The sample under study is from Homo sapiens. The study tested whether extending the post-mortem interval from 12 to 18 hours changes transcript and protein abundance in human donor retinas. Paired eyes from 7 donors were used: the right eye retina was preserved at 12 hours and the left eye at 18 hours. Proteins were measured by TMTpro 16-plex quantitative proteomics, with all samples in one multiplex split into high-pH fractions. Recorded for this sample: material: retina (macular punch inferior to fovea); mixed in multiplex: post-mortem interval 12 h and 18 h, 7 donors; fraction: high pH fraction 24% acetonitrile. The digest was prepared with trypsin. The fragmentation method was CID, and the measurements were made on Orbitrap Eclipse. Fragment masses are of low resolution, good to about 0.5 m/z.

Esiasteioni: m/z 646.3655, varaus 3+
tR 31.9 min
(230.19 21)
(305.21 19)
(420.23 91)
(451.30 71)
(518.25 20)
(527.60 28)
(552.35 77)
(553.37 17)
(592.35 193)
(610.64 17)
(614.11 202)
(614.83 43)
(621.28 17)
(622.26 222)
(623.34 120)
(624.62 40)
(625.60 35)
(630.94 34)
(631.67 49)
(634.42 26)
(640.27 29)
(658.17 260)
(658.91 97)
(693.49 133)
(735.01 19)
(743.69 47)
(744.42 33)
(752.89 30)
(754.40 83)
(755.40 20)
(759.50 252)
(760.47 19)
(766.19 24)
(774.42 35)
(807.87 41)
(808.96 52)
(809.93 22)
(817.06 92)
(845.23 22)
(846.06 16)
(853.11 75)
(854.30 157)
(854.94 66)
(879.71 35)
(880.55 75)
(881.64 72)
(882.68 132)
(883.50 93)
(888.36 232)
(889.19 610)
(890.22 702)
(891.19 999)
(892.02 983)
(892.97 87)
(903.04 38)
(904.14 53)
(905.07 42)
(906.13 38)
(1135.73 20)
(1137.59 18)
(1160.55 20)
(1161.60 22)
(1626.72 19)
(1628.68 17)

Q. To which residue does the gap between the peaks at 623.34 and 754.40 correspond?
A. The separation is 131.06, consistent with methionine (M) at residue mass 131.04.

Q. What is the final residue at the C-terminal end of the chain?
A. K = lysine.

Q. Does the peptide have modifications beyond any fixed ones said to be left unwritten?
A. Yes, it carries a TMTpro tag on the N-terminus, a TMTpro tag on K4 and a TMTpro tag on K9.

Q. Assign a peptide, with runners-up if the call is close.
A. (tmtpro)-DSDK(tmtpro)EMATK(tmtpro)
Assignment confidence: 99%

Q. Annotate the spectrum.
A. 658.17 b(6)++ or y(6)++; 759.50 y(8)++; 622.26 b(3)+; 592.35 b(5)++; 693.49 b(7)++; 623.34 y(3)+; 420.23 b(1)+; 754.40 y(4)+; 552.35 y(2)+; 451.30 y(1)+; 755.40 y(4)+ isotope; 553.37 y(2)+ isotope

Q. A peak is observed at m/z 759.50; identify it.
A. m/z 759.50 = y(8)++; the last 8 residues (SDKEMATK), charge 2+.